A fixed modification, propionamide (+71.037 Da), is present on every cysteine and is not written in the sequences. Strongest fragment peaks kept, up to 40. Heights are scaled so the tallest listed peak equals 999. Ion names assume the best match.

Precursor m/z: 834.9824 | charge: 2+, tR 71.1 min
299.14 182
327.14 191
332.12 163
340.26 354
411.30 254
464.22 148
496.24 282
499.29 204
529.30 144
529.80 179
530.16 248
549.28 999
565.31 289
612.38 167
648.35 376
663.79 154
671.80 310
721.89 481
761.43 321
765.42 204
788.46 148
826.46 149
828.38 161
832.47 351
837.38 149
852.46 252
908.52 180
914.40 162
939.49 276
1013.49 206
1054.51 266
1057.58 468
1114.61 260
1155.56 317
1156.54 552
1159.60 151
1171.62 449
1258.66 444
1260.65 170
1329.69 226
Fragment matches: b3 at 340.26, b4 at 411.30, y9^2 at 529.30, y9^2+i at 529.80, y4 at 549.28, b7 at 612.38, y5 at 648.35, y14^2 at 721.89, y6 at 761.43, p-17^2 at 826.46, y7 at 832.47, b10 at 908.52, y9 at 1057.58, y10 at 1114.61, y11 at 1171.62, y12 at 1258.66, y13 at 1329.69
Suggested sequence: IILASGGPQALVNIM[+15.9949]R
Estimated probability: 99%
Modified residues: oxidation on M15; Chemical formula: C73H129N21O21S; Theoretical neutral mass: 1667.9393 Da; Error: +6.6 ppm; Share of listed intensity explained: 53%; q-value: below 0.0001; Source protein: Catenin beta-1 (CTNNB1, P35222); Position in protein: 314-329; Protein's organism: Homo sapiens; Neutral mass: 1667.950 Da; Order taken from the database: P8-Q9, N13-R16

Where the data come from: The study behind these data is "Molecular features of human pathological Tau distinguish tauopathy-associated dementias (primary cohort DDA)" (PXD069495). Source species: Homo sapiens. Recorded for this sample: material: cerebral cortex; clinical group: chronic traumatic encephalopathy; extract: sarkosyl-insoluble fraction. Proteins were subjected to digestion with trypsin. Note that the instrument was timsTOF Pro.